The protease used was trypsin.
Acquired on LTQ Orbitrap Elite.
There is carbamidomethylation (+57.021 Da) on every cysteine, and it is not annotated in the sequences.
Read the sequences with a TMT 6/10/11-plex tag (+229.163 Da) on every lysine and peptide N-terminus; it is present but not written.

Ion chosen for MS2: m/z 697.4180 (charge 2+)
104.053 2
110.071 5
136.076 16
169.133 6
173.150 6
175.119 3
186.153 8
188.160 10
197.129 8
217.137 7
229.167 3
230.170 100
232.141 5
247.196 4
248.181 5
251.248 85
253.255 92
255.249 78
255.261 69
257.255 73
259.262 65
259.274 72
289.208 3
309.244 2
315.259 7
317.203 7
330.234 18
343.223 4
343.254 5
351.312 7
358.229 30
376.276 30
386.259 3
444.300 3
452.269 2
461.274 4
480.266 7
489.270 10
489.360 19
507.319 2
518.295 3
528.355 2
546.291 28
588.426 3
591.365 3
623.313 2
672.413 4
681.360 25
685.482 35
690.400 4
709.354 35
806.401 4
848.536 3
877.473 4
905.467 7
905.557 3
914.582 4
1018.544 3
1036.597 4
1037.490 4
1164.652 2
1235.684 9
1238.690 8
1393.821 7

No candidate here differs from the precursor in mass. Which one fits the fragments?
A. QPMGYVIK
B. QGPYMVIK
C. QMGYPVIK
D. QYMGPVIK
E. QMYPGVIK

C, sequence QMGYPVIK.

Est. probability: 99%
Peaks accounted for:
104.053 → immonium M
136.076 → immonium Y
230.170 → whole tag
330.234 → a1
358.229 → b1
376.276 → y1
461.274 → a2
489.270 → b2
489.360 → y2
518.295 → a3
546.291 → b3
588.426 → y3
681.360 → a4
685.482 → y4
709.354 → b4
806.401 → b5
848.536 → y5
877.473 → a6
905.467 → b6
905.557 → y6
1018.544 → b7
1036.597 → y7
1393.821 → parent